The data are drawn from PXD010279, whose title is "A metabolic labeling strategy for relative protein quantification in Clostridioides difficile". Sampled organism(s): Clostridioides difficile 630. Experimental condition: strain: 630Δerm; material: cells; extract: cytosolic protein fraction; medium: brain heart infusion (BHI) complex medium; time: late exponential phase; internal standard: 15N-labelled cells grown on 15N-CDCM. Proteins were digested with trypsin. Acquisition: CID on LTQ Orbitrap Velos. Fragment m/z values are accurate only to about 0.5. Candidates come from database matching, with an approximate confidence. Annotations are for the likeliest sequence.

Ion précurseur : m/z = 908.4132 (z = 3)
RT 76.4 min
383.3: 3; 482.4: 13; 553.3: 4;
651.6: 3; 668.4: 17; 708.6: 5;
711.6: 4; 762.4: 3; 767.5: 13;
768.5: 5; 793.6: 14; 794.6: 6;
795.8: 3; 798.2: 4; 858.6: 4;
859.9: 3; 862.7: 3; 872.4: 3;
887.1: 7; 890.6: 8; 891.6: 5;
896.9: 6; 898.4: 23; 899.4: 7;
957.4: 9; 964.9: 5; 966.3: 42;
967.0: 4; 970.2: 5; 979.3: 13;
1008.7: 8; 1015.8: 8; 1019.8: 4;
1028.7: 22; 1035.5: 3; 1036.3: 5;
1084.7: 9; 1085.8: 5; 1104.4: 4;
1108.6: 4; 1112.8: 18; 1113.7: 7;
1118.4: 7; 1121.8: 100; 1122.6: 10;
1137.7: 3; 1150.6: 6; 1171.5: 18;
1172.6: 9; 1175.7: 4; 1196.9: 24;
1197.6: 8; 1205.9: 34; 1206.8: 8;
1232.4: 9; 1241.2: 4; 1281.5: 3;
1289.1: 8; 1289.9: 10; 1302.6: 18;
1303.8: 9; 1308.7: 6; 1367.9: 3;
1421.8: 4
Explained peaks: y4 (553.3), y5 (668.4), y6 (767.5), y7 (898.4), y8 (1084.7), y9 (1171.5), y10 (1302.6), y11²⁺ (708.6), y14²⁺ (858.6), y16²⁺ (966.3), y17²⁺ (1015.8), y19²⁺ (1121.8), y21²⁺ (1205.9), b5 (482.4), b8 (793.6), b10 (1008.7), b13 (1308.7), b14 (1421.8), b14²⁺ (711.6), b18²⁺ (979.3), b19²⁺ (1028.7), b21²⁺ (1150.6), b22²⁺ (1232.4), b23²⁺ (1289.1), y19-H2O²⁺ (1112.8), y21-H2O²⁺ (1196.9), b9-NH3 (890.6), y6 M+1 (768.5), b8 M+1 (794.6), b9-NH3 M+1 (891.6), y7 M+1 (899.4), y8 M+1 (1085.8), y9 M+1 (1172.6), y10 M+1 (1303.8)
Leading candidate: VDVPAPDVNTN[Deamidated]GQIMSWMVDEYNK
Certainty: likely
Lower-ranked matches: VDVPAPDVNTNGQ[Deamidated]IMSWMVDEYNK - long shot
Neutral mass: 2722.218 Da